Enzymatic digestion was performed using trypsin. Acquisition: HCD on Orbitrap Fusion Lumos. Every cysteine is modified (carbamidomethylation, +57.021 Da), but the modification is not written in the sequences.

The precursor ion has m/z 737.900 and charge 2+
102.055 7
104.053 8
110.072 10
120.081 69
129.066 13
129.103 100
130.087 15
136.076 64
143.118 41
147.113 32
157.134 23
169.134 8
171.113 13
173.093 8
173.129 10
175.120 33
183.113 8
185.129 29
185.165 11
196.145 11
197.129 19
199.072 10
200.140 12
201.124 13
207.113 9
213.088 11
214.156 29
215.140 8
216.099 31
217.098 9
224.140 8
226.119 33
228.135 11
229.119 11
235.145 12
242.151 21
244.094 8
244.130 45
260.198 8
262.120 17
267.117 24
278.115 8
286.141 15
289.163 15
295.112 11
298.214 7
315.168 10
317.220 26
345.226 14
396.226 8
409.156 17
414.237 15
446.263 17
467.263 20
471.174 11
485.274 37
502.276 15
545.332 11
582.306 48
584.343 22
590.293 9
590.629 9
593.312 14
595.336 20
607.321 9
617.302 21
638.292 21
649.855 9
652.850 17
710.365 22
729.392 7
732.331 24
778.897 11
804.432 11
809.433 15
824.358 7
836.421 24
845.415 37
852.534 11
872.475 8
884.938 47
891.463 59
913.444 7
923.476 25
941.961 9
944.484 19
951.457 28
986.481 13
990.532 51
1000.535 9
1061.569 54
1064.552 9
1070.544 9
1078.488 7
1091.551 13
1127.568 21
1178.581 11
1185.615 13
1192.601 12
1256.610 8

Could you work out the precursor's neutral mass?
It comes to 1473.785 Da, via (m/z − 1.00728) × 2.

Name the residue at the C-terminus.
Lysine, i.e. K.

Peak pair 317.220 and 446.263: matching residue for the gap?
The distance between the peaks is 129.043, which fits the residue mass of glutamate (E), 129.043.

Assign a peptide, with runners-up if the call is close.
GIDKAVSCVVEGIK
Assignment confidence: 99%

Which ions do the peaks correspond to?
129.103  y1-H2O
891.463  y8
1061.569  y10
990.532  y9
143.118  a2
485.274  b5
147.113  y1
317.220  y3
584.343  b6
595.336  y11²⁺
467.263  b5-H2O
652.850  y12²⁺
446.263  y4
130.087  y1-NH3
414.237  b4
286.141  b3
171.113  b2
804.432  y7
545.332  y5
315.168  DKA internal
260.198  y2
396.226  b4-H2O
913.444  b9-NH3
102.055  imm E
729.392  parent-NH3²⁺
Another precursor seems to contribute: TNEGFNVQPFYR, charge 2, m/z 736.35; its peaks: y1 175.120, b2 216.099, y4 582.306, y5 710.365, y6 809.433, y7 923.476, y8 1070.544, y9 1127.568, y10 1256.610